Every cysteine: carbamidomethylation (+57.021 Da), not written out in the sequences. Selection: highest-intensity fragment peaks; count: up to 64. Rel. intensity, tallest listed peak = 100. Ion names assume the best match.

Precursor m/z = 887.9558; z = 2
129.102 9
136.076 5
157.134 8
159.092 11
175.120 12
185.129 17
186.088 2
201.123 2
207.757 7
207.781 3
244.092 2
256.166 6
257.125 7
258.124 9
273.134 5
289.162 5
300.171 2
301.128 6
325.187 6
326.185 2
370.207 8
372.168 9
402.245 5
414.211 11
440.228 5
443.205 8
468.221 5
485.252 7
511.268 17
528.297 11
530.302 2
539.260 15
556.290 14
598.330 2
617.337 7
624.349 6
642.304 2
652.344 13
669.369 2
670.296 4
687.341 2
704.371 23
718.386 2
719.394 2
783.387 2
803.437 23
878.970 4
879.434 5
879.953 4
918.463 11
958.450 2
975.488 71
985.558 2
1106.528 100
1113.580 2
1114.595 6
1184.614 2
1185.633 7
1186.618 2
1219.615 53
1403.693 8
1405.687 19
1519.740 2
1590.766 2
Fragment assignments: y1+ = 175.120, y2+ = 289.162, y3+ = 402.245, y4+ = 530.302, y5+ = 617.337, y6+ = 704.371, y7+ = 803.437, y8+ = 918.463, y9+ = 975.488, y10+ = 1106.528, y11+ = 1219.615, y12+ = 1405.687, y13+ = 1519.740, y14+ = 1590.766, b2+ = 185.129, b3+ = 256.166, b4+ = 370.207, b5+ = 556.290, b6+ = 669.369, y6-NH3+ = 687.341, y9-NH3+ = 958.450, b5-NH3+ = 539.260, b6-NH3+ = 652.344, b7-NH3+ = 783.387, a2+ = 157.134, a5+ = 528.297, precursor-NH3++ = 879.434, internal-AN = 186.088, internal-AAN = 257.125, internal-NW-CO = 273.134, internal-WL = 300.171, internal-NW = 301.128, internal-ANW = 372.168, internal-NWL = 414.211, internal-AANW = 443.205, internal-ANWL = 485.252, W immonium = 159.092
Peptide: IAANWLMGDVSSQLNR (prob. 99%)
Modified residues: none | Calculated mass: 1773.8832 Da | Backbone bonds with an ion: 14 of 15 | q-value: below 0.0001 | Measured neutral mass: 1773.897 Da | Residues the ladder does not order: I1-A2

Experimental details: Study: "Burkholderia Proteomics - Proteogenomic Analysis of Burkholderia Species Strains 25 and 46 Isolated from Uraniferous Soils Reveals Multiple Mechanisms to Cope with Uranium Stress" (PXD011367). Origin (species): Burkholderia sp. H5.7(2011). Sample details: strain: SRS-46; genome: SAMN08567954; material: cells; treatment: untreated (no uranium); dose: 0 µM uranium; time: 1 day; medium: 4 M medium with 0.04% yeast extract. The peptides result from digestion with trypsin. Data were collected on Q Exactive.